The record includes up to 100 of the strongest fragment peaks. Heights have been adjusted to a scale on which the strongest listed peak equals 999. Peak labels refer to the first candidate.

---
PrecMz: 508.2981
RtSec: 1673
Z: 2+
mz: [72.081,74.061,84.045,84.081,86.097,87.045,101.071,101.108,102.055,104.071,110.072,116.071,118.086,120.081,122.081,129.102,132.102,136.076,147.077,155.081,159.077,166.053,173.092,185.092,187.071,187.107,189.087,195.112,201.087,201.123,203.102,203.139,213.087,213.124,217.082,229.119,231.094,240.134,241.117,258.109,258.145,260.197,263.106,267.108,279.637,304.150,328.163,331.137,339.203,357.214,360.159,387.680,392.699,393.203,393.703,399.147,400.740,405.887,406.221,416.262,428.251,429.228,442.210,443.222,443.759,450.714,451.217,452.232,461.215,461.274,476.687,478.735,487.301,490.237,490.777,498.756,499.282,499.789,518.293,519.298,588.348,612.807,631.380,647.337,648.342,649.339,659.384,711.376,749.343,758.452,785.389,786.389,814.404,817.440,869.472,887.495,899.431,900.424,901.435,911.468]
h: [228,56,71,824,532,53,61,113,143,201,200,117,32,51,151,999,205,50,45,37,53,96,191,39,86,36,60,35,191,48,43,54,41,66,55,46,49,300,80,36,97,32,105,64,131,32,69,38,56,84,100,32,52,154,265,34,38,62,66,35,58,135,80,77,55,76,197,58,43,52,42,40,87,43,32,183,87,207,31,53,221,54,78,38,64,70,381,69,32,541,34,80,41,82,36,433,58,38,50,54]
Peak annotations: y2 147.08 | y4 416.26 | y5 487.30 | y6 588.35 | y7 659.38 | y8 758.45 | y9 887.50 | b2 258.15 | b3 357.21 | b4 428.25 | b2-H2O 240.13 | b2-NH3 241.12 | b3-H2O 339.20 | a1 101.11 | p-NH3²⁺ 499.79 | imm V 72.08 | imm T 74.06 | imm E-H2O 84.05 | imm K-NH3 84.08 | imm L/I 86.10 | imm E 102.06
Match: KEVATAIRGA
Probability: 99%
Modified residues: none
Molecular formula: C43H78N14O14
Monoisotopic mass: 1014.5822 Da
Precursor mass error: -0.5 ppm
Matched intensity: 40%
Backbone bonds with an ion: 7 of 9
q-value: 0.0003
Organism: Homo sapiens
Order not shown by the fragments: I7-R8, G9-A10

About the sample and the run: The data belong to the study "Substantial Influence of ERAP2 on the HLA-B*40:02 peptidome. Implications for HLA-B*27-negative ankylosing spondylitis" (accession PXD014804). Origin (species): Homo sapiens. Experimental condition: strain: HMy2.C1R transfected with HLA-B*40:02; material: B lymphoblastoid cells; extract: HLA class I-bound peptides (W6/32 immunoaffinity, acid elution). Proteolytic digestion was not part of the sample preparation. Note that the data were acquired on Q Exactive with HCD fragmentation.